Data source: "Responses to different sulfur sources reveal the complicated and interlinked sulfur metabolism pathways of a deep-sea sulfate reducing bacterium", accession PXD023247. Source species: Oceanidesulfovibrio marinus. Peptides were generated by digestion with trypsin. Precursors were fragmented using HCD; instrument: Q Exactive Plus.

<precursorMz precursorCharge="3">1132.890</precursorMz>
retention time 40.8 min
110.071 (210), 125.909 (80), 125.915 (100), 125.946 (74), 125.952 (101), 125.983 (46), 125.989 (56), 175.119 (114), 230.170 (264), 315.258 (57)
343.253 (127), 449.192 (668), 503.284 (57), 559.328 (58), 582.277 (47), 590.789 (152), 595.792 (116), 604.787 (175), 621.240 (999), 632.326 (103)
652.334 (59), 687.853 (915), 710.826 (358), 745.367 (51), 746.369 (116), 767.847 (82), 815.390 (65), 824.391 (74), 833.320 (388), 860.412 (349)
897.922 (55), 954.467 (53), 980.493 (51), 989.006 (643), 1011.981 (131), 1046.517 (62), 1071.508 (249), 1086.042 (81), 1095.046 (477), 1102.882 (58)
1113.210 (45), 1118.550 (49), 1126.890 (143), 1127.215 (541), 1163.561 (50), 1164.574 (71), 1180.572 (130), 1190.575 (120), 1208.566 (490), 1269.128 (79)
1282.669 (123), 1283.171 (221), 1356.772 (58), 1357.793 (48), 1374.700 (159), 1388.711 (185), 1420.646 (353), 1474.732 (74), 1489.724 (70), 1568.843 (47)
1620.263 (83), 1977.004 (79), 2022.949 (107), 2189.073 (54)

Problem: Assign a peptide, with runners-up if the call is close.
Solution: [TMT6plex]-LC[Carbamidomethyl]ENNPNHPN[Deamidated]NIFIDAIK[TMT6plex]PDGDNC[Carbamidomethyl]R, confident

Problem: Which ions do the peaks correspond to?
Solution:
m/z 110.071: immonium H
m/z 175.119: y1
m/z 230.170: tag ion
m/z 315.258: a1
m/z 343.253: b1
m/z 449.192: y3
m/z 503.284: b2
m/z 595.792: y8++
m/z 604.787: b8++
m/z 621.240: y5
m/z 632.326: b3
m/z 652.334: y9++
m/z 687.853: y10++
m/z 710.826: b10++
m/z 745.367: y11++
m/z 746.369: b4
m/z 767.847: b11++
m/z 815.390: b12-H2O++
m/z 824.391: b12++
m/z 833.320: y7
m/z 860.412: b5
m/z 897.922: b13++
m/z 954.467: b14++
m/z 980.493: y15-NH3++
m/z 989.006: y15++
m/z 1011.981: b15++
m/z 1046.517: y16++
m/z 1071.508: b7
m/z 1086.042: y17-H2O++
m/z 1095.046: y17++
m/z 1126.890: prec-H2O+++
m/z 1127.215: prec-NH3+++
m/z 1180.572: a8
m/z 1190.575: y8
m/z 1208.566: b8
m/z 1269.128: y20++
m/z 1282.669: b18++
m/z 1283.171: b18++ isotope
m/z 1374.700: y10
m/z 1388.711: b20++
m/z 1420.646: b10
m/z 1474.732: b22++
m/z 1489.724: y11
m/z 1977.004: y15
m/z 2022.949: b15
m/z 2189.073: y17

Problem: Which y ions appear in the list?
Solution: y1, y3, y5, y7, y8, y9, y10, y11, y15, y16, y17 and y20.

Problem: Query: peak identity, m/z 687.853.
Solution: Peak m/z 687.853 -> y10++: the last 10 residues (AIKPDGDNCR), charge 2+.

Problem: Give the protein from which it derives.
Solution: Adenylate kinase (adk, A0A6P1ZIH6), residues 128 to 152.